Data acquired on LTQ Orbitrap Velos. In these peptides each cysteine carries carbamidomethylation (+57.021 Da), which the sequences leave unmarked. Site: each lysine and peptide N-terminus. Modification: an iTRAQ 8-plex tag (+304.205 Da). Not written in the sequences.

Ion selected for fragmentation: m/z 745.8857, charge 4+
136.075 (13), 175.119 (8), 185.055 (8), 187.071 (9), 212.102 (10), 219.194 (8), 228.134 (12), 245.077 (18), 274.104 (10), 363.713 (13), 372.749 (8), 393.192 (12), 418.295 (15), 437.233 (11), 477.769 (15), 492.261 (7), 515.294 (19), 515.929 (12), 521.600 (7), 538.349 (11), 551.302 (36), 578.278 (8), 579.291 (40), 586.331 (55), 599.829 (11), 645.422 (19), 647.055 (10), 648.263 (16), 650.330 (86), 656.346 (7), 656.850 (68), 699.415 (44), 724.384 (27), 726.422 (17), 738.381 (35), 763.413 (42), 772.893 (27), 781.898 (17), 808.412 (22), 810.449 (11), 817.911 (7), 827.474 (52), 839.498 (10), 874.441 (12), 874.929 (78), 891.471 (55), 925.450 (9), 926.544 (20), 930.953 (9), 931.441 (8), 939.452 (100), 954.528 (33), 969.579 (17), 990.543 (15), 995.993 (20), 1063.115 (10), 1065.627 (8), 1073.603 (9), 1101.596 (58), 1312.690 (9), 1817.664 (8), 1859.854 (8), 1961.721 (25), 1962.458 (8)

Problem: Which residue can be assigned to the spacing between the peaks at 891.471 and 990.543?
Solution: Taking the difference yields 99.072, in agreement with valine (V), residue mass 99.068.

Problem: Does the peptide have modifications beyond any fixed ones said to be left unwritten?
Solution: Yes, this peptide carries oxidation on M22.

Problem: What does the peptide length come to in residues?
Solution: Its length is 24 residues.

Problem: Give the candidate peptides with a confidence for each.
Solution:
1. IGNHIDFPNYSADELVQIASVM(+15.99)AR [firm, 99%]

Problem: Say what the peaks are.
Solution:
- 136.075: imm Y
- 175.119: y1
- 187.071: int. AD
- 212.102: int. PN
- 228.134: int. VQ
- 245.077: int. DE
- 274.104: int. SAD
- 363.713: b4²⁺
- 393.192: y3
- 418.295: b1
- 437.233: y8-H2O²⁺
- 477.769: b6²⁺
- 492.261: y4
- 515.294: y5-CH4SO
- 551.302: b7²⁺
- 579.291: y5
- 586.331: y6-CH4SO
- 599.829: b8²⁺
- 648.263: int. PNYSAD
- 650.330: y6
- 656.850: b9²⁺
- 699.415: y7-CH4SO
- 726.422: b4
- 738.381: b10²⁺
- 763.413: y7
- 772.893: b11-H2O²⁺
- 781.898: b11²⁺
- 808.412: b12-H2O²⁺
- 827.474: y8-CH4SO
- 839.498: b5
- 874.441: y8-NH3
- 874.929: b13²⁺
- 891.471: y8
- 926.544: a6
- 939.452: b14²⁺
- 954.528: b6
- 990.543: y9
- 995.993: b15²⁺
- 1073.603: a7
- 1101.596: b7
- 1312.690: b9

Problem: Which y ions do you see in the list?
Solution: y1, y3, y4, y5, y6, y7, y8 and y9.

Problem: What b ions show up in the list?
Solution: b1, b4, b5, b6, b7, b8, b9, b10, b11, b13, b14 and b15.